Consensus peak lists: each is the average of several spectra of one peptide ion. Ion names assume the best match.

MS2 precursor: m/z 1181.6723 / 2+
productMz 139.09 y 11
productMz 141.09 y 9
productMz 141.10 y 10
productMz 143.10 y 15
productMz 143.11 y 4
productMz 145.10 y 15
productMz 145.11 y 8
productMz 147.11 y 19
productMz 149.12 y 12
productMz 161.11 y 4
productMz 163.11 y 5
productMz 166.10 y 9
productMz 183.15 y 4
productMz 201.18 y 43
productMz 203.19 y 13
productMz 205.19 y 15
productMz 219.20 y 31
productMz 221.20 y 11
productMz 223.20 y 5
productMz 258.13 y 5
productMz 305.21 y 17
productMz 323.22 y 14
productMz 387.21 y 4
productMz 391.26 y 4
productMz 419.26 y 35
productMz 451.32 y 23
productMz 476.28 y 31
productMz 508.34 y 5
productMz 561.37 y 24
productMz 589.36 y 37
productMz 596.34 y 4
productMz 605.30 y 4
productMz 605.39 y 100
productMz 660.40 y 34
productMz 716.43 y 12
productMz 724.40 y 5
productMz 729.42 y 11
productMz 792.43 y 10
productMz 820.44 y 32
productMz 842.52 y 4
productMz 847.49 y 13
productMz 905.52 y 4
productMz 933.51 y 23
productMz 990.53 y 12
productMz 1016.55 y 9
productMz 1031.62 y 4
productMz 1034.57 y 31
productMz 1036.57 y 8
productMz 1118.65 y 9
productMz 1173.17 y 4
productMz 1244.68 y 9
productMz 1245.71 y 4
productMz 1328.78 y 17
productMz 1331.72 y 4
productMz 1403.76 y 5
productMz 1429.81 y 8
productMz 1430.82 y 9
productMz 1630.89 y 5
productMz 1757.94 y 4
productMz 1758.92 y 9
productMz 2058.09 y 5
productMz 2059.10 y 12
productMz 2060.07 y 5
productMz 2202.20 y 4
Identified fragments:
451.32 y1 +K[+304.2054]
508.34 y2 +G
605.39 y3 +P
847.49 y5 +NQ
1031.62 y7 +AL
1118.65 y8 +S
1328.78 y10 +PI
1429.81 y11 +T
419.26 b1 +[+304.2054]-N
476.28 b2 +G
589.36 b3 +L
660.40 b4 +A
820.44 b5 +C[+57.0215]
933.51 b6 +I
1034.57 b7 +T
1244.68 b9 +PI
1331.72 b10 +S
1757.94 b14
716.43 y4-NH3
1016.55 b7-H2O
391.26 a1
561.37 a3
792.43 a5
905.52 a6
1173.17 p-NH3 2+
596.34 PISALN internal
305.21 intact tag
1245.71 b9 M+1
1430.82 y11 M+1
Peptide: [+304.2054]-NGLAC[+57.0215]ITPISALNQPGK[+304.2054], 99%
Modified residues: an iTRAQ 8-plex tag on the N-terminus, carbamidomethylation on C5 and an iTRAQ 8-plex tag on K17; Theoretical neutral mass: 2361.3300 Da; Backbone bonds with an ion: 13 of 16; Order taken from the database: P8-I9, A11-L12, N13-Q14

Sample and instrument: Source organism: Escherichia coli. For these spectra the fragmentation method was HCD.